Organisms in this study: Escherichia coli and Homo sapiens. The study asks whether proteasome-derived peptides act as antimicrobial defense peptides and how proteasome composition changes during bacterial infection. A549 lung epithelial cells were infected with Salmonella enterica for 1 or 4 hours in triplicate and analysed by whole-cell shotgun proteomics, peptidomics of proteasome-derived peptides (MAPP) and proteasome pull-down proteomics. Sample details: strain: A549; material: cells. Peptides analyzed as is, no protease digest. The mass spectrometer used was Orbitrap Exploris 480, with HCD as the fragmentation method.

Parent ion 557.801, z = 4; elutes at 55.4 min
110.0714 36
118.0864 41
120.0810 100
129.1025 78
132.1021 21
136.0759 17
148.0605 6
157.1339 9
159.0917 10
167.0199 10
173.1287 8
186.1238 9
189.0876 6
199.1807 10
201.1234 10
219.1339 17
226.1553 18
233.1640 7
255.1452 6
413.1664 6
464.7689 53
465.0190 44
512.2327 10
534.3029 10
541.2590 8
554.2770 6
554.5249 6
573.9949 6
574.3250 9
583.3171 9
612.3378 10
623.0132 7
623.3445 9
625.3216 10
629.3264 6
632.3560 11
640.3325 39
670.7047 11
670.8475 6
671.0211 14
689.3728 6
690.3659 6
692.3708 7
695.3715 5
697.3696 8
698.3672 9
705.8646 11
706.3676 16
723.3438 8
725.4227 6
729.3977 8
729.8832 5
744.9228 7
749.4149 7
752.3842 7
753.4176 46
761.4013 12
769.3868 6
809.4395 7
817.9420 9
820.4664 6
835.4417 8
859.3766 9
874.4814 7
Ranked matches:
#1 KPGEEVIPKDENGKILFDTV: almost certain, 99%
Elemental formula: C100H162N24O33; Cleavages seen: 10 of 19; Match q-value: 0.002; Order not fixed by the main ion series: K1-P2, G3-E5, P8-K14
Assignments: 120.0810 -> immonium F, 753.4176 -> b7, 118.0864 -> y1, 640.3325 -> b6, 226.1553 -> b2, 219.1339 -> y2, 761.4013 -> b14²⁺, 632.3560 -> b17³⁺, 625.3216 -> internal PGEEVI, 512.2327 -> internal PGEEV, 612.3378 -> a6, 201.1234 -> y2-H2O, 583.3171 -> b16³⁺, 817.9420 -> b15²⁺, 541.2590 -> b5, 729.3977 -> y13-H2O²⁺, 809.4395 -> b15-NH3²⁺, 752.3842 -> b14-H2O²⁺, 874.4814 -> b16²⁺, 725.4227 -> a7, 413.1664 -> internal PGEE, 729.8832 -> y13-NH3²⁺